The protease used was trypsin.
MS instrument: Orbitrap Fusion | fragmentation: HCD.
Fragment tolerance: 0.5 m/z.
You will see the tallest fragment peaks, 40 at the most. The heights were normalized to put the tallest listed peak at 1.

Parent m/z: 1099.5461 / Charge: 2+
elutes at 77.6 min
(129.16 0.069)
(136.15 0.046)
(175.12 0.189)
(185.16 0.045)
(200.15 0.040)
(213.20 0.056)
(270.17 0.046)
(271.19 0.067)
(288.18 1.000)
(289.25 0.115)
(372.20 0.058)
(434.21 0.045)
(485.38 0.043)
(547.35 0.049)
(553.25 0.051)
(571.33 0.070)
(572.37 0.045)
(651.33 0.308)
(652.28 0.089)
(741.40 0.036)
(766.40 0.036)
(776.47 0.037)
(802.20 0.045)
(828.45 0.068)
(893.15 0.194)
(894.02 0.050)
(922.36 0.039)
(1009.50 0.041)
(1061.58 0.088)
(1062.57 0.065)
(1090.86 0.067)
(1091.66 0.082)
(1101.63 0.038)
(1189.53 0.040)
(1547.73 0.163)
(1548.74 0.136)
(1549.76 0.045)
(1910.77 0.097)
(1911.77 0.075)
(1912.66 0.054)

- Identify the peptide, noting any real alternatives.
  GAAVDEYFRQPVVDTFDIR
Estimated confidence: secure
Competing matches: none

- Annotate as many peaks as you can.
  - 288.18: y2
- 651.33: y5
- 893.15: y14^2+
- 175.12: y1
- 1547.73: b14
- 1548.74: b14 13C
- 1910.77: b17
- 652.28: y5 13C
- 1061.58: y9
- 1911.77: b17 13C
- 129.16: b2
- 828.45: y13^2+
- 1062.57: y9 13C
- 270.17: y2-H2O
- 136.15: imm Y
- 1009.50: b9
- 1189.53: y10
- 200.15: b3
- 766.40: y6

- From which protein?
  Histone-arginine methyltransferase CARM1 (CARM1, Q86X55), residues 328 to 346.

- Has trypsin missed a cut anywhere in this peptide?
  1: after R9.

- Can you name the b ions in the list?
  b2, b3, b9, b14 and b17.